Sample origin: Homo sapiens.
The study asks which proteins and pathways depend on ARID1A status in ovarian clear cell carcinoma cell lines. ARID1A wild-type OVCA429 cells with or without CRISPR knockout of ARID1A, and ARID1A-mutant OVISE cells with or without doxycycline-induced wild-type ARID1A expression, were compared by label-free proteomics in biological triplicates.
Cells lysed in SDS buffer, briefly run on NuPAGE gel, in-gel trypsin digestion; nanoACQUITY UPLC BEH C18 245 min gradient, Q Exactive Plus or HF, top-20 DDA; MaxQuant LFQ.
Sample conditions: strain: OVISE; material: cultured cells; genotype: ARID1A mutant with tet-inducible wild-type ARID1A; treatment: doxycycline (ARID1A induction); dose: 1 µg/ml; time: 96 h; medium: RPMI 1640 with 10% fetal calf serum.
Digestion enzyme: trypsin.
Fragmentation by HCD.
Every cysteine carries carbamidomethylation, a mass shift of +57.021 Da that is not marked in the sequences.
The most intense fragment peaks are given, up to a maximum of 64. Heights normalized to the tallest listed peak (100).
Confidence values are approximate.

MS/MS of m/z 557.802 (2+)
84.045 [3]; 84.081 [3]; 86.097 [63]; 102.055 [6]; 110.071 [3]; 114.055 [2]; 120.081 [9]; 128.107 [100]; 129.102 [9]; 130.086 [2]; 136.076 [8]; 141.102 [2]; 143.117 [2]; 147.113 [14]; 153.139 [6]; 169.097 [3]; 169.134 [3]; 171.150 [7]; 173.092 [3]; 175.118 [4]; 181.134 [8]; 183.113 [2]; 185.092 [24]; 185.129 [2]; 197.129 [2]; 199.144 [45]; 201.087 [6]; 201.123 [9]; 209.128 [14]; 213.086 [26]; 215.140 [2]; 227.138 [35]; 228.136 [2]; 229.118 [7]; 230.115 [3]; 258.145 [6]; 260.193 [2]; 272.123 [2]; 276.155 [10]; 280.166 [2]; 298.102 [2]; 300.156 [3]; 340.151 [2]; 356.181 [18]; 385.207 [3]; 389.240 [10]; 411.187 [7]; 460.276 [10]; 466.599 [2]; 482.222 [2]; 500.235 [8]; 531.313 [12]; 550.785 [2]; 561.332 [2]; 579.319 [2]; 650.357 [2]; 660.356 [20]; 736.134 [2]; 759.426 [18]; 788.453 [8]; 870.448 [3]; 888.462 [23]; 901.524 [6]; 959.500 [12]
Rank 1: [Acetyl]-LAEVEAALEK
Confidence in the match: confident
Competing matches: none close
Modifications: acetylation on the N-terminus
Molecular formula: C49H83N11O18
Calculated monoisotopic mass: 1113.5918 Da
Matched intensity: 73%
Bonds covered: 9 of 9
Source protein: Plectin (PLEC, Q15149)
Precursor neutral mass: 1113.589 Da
Stretches of unproven order: none
Explained peaks:
ion	m/z
y1	147.11
y2	276.16
y3	389.24
y4	460.28
y5	531.31
y6	660.36
y7	759.43
y8	888.46
y9	959.50
b2	227.14
b3	356.18
y1-H2O	129.10
y1-NH3	130.09
y2-H2O	258.15
y8-H2O	870.45
b2-H2O	209.13
a1	128.11
a2	199.14
int(AE-CO)	173.09
int(AL)	185.13
int(AE)	201.09
int(EV-CO)	201.12
int(EV)	229.12
int(EAA)	272.12
int(AEV)	300.16
int(EAAL)	385.21
imm. E-H2O	84.05
imm. K-NH3	84.08
imm. L/I	86.10
imm. E	102.06